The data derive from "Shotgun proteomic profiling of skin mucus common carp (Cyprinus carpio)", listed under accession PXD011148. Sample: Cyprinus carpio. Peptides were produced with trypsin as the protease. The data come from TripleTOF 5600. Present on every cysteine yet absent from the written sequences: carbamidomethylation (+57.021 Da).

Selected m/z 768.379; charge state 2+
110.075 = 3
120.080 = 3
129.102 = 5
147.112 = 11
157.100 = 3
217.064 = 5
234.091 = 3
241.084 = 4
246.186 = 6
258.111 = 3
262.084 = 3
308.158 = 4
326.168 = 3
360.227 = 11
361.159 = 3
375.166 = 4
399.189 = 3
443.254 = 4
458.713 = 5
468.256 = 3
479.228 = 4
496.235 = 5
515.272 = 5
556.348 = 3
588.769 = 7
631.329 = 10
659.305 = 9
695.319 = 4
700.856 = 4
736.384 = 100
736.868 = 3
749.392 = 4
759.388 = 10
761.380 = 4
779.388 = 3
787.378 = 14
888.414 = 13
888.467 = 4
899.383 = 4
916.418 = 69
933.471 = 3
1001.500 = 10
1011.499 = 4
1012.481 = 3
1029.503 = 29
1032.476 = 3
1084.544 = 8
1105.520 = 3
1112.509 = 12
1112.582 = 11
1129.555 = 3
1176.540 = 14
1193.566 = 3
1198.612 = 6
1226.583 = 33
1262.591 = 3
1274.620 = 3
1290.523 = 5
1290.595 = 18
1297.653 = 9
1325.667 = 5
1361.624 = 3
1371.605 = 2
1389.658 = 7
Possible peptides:
1. (pyro)-QVREYQELM(ox)NVK [firm]
Mods: cyclisation to pyroglutamate on the N-terminus and oxidation on M9; Chemical formula: C66H106N18O22S; Bonds covered: 8 of 11; Precursor neutral mass: 1534.743 Da; Order not fixed by the main ion series: Q1-V2, R3-Y5
Peak assignments:
y1	147.112
y2	246.186
y3	360.227
y6	749.392
y10	1325.667
b5	659.305
b6	787.378
b7	916.418
b7++	458.713
b8	1029.503
b9	1176.540
b9++	588.769
b10	1290.595
b11	1389.658
b11++	695.319
y1-H2O	129.102
y5-CH4SO	556.348
b4-NH3	479.228
b7-NH3	899.383
b8-H2O	1011.499
b8-NH3	1012.481
b10-CH4SO	1226.583
a10	1262.591
precursor-CH4SO++	736.384
precursor-H2O++	759.388
int(M(ox)N-CO)	234.091
int(QE)	258.111
int(M(ox)N)	262.084